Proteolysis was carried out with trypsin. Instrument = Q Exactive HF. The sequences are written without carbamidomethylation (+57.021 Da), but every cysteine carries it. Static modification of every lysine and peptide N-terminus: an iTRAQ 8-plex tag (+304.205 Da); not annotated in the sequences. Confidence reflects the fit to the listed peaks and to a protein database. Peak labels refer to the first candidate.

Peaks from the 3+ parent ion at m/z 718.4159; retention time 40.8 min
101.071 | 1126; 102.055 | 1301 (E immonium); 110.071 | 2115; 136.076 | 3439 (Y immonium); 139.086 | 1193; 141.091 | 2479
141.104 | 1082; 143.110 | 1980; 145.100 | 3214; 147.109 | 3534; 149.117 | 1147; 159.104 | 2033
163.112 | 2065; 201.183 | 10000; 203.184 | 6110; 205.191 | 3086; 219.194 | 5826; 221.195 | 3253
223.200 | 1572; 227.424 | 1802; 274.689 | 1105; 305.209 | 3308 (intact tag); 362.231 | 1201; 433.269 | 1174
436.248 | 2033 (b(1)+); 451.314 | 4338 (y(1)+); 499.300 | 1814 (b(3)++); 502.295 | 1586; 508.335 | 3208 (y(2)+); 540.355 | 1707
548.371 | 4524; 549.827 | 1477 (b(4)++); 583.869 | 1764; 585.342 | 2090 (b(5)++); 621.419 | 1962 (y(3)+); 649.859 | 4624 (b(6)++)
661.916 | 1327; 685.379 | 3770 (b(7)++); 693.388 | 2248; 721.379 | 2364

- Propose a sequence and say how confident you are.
  1. MKETAEAYLGK (firm, 99%)

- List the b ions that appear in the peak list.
  b1, b3, b4, b5, b6 and b7.